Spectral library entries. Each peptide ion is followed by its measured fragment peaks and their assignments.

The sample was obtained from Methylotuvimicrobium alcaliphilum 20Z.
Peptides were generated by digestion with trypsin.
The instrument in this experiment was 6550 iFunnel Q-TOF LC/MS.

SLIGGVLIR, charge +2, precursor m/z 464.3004
86.096;1000 <imm(L/I)>
87.084;154
104.051;59
169.131;44
171.113;113 <int. IG>
173.129;944 <a2>
175.120;115 <y1>
186.130;39
199.180;101 <int. LI-CO>
201.123;655 <b2>
213.155;40
227.175;82 <int. LI>
269.188;49
280.177;36
299.209;38
302.186;38
314.206;130 <b3>
329.199;43
364.245;422 <y7^2+>
371.228;77 <b4>
401.285;79 <y3>
443.942;38
450.232;37
455.301;37 <precursor-H2O^2+>
459.546;40
465.923;63
466.231;136
467.128;86
467.612;68
473.290;42
490.768;197
507.258;49
514.733;38
556.782;42
557.374;124 <y5>
614.395;732 <y6>
641.341;77
699.417;57
727.483;487 <y7>
730.484;46
Conf.: high, 99%